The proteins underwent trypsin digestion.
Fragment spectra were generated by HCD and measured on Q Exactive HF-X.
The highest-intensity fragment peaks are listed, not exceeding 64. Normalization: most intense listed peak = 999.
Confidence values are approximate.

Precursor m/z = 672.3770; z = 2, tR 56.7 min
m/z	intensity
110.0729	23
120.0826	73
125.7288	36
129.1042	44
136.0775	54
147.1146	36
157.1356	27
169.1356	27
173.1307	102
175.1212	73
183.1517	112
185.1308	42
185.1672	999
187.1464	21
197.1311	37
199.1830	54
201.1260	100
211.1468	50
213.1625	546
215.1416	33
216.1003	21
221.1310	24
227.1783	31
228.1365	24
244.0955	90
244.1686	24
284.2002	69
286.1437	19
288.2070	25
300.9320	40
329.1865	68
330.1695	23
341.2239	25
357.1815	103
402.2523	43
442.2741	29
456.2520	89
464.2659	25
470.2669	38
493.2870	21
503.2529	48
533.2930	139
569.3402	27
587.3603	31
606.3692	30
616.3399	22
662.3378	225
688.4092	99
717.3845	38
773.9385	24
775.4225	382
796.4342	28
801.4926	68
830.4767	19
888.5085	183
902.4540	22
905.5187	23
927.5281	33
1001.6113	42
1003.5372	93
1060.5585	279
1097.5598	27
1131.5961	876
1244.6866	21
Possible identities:
* VIAGDILEMNLR (very high, 99%)
Mods: none
Theoretical neutral mass: 1342.7279 Da
Precursor mass error: +8.6 ppm
Intensity explained: 74%
Bond coverage: 11 of 11
Protein: Ribosomal RNA small subunit methyltransferase A (rsmA, A0AB35G2R0)
Position in protein: 100-111
Labelled peaks:
internal IA-CO: 157.1356
y1: 175.1212
internal IA: 185.1308
a2: 185.1672
internal IL-CO: 199.1830
b2: 213.1625
internal IL: 227.1783
internal NL: 228.1365
internal AGD: 244.0955
b3: 284.2002
internal GDI: 286.1437
y2: 288.2070
b4: 341.2239
internal IAGD: 357.1815
y3: 402.2523
b5: 456.2520
y4: 533.2930
b6: 569.3402
y5: 662.3378
y6: 775.4225
y7: 888.5085
y8: 1003.5372
y9: 1060.5585
y10: 1131.5961
y11: 1244.6866